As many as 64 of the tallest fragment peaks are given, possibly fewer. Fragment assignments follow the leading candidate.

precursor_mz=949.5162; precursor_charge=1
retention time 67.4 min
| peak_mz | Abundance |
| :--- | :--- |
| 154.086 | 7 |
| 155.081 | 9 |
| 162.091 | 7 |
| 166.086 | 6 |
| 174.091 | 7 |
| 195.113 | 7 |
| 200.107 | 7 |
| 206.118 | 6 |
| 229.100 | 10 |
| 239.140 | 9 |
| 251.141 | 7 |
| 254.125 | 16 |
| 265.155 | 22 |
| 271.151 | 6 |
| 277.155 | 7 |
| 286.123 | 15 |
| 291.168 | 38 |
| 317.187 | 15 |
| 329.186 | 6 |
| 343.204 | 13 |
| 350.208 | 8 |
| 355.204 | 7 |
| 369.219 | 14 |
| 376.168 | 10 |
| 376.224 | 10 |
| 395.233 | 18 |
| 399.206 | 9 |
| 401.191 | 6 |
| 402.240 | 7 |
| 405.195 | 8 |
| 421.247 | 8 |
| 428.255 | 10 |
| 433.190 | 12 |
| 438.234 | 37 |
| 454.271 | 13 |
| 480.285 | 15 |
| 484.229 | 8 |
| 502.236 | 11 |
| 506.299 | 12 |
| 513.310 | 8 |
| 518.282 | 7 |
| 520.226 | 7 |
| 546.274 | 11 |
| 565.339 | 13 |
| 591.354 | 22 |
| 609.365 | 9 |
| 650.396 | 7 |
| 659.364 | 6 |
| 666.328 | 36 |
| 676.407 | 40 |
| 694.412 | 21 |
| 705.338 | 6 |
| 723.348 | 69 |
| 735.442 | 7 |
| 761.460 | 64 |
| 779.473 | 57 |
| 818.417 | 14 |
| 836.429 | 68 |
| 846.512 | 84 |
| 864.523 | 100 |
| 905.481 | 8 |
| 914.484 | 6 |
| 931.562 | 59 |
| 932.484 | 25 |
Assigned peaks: 723.348 (y7+), 836.429 (y8+), 291.168 (y3+), 438.234 (y4+), 666.328 (y6+), 932.484 (precursor-NH3+), 286.123 (internal GPM), 818.417 (y8-H2O+), 433.190 (internal GPMF), 376.168 (internal PMF), 399.206 (internal LGPM), 520.226 (internal PMFSG), 659.364 (b6+), 705.338 (y7-H2O+)
Best candidate: ILGPMFSGK (99%)
Modified residues: none | Formula: C44H72N10O11S | Calculated monoisotopic mass: 948.5103 Da | Explained intensity: 30% | Cleavages seen: 5 of 8 | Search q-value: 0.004 | Protein: Thymidine kinase, cytosolic (TK1, P04183) | Position in protein: 24-32 | Protein's organism: Homo sapiens | Neutral mass: 948.509 Da | Stretches of unproven order: P4-M5, S7-K9

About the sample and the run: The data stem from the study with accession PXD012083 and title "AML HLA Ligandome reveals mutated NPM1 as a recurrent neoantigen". The analysed material came from Homo sapiens. The peptides under study were measured in the absence of a protease digestion step. Fragmented using HCD.